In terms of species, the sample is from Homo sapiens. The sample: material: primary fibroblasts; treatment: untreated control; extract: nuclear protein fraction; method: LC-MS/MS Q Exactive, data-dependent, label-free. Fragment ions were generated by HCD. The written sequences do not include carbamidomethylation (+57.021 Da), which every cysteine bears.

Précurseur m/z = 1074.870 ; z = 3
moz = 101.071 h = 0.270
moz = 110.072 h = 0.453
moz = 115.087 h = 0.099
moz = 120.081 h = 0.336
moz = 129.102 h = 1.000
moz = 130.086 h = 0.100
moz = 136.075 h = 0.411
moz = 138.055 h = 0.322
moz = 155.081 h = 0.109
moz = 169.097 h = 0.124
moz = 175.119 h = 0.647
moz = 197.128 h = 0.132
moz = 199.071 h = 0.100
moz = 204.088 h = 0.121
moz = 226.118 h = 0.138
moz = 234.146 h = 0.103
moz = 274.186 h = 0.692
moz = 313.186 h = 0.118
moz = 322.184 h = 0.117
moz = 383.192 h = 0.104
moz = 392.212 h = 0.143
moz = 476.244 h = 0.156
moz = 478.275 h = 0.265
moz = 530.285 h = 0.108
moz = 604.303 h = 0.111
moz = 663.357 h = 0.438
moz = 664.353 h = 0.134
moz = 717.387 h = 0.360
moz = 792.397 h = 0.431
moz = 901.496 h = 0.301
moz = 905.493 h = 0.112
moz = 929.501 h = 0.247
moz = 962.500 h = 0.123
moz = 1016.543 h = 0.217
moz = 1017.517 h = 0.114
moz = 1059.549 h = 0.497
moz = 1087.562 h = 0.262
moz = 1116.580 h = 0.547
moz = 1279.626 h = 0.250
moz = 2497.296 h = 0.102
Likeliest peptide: FPSKLQVEPAVDTSGVQCYGPGIEGQGVFR (probable)
Matched intensity: 50%; From protein: Filamin-A (FLNA, P21333); Organism: Homo sapiens; Measured neutral mass: 3221.588 Da
Matched peaks: 175.119 [y1], 322.184 [y2], 478.275 [y4], 663.357 [y6], 792.397 [y7], 905.493 [y8], 962.500 [y9], 1059.549 [y10], 530.285 [y10^2+], 1116.580 [y11], 1279.626 [y12], 929.501 [b8], 155.081 [internal GP], 169.097 [internal PA], 313.186 [internal PSK], 383.192 [internal PAVD], 101.071 [Imm-Q], 120.081 [Imm-F], 136.075 [Imm-Y]